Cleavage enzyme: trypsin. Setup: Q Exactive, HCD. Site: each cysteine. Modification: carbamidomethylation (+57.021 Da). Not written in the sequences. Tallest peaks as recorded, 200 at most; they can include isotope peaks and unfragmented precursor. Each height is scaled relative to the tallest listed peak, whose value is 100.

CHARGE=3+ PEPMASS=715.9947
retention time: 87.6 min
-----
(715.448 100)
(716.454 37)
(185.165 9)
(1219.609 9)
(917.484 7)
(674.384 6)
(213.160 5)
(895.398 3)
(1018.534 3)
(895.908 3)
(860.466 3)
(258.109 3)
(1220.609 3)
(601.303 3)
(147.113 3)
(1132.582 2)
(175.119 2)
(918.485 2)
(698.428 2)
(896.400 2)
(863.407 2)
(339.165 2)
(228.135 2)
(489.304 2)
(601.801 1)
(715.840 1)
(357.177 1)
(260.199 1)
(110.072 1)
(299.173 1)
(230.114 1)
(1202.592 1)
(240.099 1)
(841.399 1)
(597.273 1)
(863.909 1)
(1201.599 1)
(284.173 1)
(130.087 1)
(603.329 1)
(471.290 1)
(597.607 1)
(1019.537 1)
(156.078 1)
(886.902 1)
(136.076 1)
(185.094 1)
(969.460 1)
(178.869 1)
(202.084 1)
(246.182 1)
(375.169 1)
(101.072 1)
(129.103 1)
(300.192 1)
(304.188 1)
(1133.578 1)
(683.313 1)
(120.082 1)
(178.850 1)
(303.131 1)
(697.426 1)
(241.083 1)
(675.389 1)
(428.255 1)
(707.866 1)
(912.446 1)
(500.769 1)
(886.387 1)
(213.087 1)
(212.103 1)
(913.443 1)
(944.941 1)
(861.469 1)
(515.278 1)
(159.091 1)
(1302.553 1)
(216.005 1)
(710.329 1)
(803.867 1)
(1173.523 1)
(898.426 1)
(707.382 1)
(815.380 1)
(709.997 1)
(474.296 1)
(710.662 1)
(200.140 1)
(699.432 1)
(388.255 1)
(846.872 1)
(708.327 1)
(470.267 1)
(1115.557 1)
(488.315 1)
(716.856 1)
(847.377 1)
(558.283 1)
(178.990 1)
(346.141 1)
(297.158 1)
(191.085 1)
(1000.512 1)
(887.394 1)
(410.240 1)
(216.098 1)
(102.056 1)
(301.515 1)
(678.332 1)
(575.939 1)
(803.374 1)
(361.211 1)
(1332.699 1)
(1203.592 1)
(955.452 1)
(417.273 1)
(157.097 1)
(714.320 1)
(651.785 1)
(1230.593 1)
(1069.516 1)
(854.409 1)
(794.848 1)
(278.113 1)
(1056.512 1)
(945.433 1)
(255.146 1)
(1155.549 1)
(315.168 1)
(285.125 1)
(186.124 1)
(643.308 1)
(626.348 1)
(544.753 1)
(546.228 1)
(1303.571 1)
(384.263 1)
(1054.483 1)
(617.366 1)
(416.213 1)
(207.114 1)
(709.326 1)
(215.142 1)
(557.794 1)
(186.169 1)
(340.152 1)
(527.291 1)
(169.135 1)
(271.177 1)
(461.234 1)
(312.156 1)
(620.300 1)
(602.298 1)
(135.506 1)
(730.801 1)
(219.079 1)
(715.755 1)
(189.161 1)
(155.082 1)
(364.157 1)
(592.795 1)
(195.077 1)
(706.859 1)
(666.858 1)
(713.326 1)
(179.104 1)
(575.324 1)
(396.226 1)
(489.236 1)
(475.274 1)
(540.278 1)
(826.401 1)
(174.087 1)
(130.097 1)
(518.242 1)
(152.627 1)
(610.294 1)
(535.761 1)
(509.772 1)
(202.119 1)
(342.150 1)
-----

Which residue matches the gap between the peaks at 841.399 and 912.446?
Taking the difference yields 71.047, in agreement with alanine (A), residue mass 71.037.

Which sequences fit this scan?
QEVPSW[Trp->Kynurenin]LENM[Oxidation]AYEQHHK [0.90]

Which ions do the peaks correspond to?
y1 +K 147.11, y2 +H 284.17, y5 +EQH 678.33, y6 +Y 841.40, y7 +A 912.45, y9 +NM[Oxidation] 1173.52, y10 +E 1302.55, y10(2+) 651.79, y11(2+) +L 708.33, y12(2+) +W[Trp->Kynurenin] 803.37, y13(2+) +S 846.87, y14(2+) +P 895.40, y14(3+) 597.27, y15(2+) +V 944.94, b2 +QE 258.11, b3 +V 357.18, y1-H2O 129.10, y1-NH3 130.09, y12-NH3(2+) 794.85, y14-CH4SO(2+) 863.41, y14-H2O(2+) 886.39, y14-NH3(2+) 886.90, b2-H2O 240.10, b2-NH3 241.08, b3-H2O 339.17, b3-NH3 340.15, b6-H2O 713.33, b6-NH3 714.32, b7-H2O 826.40, b8-H2O 955.45, b9-H2O 1069.52, a1 101.07, a2 230.11, p-H2O(3+) 710.00, internal PSW[Trp->Kynurenin] 375.17, imm. E 102.06, imm. H 110.07, imm. Y 136.08, imm. W 159.09, y14(3+)+i 597.61, p-H2O(3+)+i 710.33, p-H2O(3+)+2i 710.66, y13(2+)+i 847.38, y14-CH4SO(2+)+i 863.91, y7+i 913.44